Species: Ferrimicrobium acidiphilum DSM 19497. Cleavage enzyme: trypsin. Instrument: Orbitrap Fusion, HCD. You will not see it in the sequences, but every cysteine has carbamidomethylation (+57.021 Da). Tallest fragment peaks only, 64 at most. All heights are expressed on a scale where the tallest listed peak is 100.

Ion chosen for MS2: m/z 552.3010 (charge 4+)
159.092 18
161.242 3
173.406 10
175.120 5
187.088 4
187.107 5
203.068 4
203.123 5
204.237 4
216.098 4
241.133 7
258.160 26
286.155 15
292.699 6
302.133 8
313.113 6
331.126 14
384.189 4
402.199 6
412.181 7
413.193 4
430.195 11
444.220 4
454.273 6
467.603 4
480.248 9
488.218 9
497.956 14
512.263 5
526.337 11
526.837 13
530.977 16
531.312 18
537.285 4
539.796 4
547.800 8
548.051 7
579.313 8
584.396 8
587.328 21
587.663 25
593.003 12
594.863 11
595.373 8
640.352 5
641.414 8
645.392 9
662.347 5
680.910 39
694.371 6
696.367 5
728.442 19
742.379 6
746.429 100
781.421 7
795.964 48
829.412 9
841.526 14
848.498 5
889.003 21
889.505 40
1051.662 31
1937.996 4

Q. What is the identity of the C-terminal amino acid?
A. That is arginine (R).

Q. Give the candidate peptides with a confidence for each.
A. GASDVWVMATHPILSGPAIKR, 0.99

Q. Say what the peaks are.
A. 159.092 [immonium W], 175.120 [y1], 203.068 [internal-SD], 216.098 [b3], 258.160 [internal-VW-CO], 286.155 [internal-VW], 292.699 [y5++], 302.133 [internal-SDV], 313.113 [b4-H2O], 331.126 [b4], 402.199 [a5], 412.181 [b5-H2O], 430.195 [b5], 454.273 [y13+++], 488.218 [internal-SDVW], 497.956 [y14+++], 526.337 [y10++], 526.837 [y10++ iso1], 530.977 [y15+++], 531.312 [y15+++ iso1], 547.800 [parent-H2O++++], 548.051 [parent-NH3++++], 584.396 [y5], 593.003 [y16+++], 594.863 [y11++], 641.414 [y6], 645.392 [y12++], 680.910 [y13++], 728.442 [y7], 746.429 [y14++], 795.964 [y15++], 841.526 [y8], 889.003 [y16++], 889.505 [y16++ iso1], 1051.662 [y10]
Apparently also in the isolation window: VFQHVTLSYVFEGK/3 at m/z 551.96, with 480.248 [y4], 512.263 [b4], 579.313 [y5], 742.379 [y6], 829.412 [y7]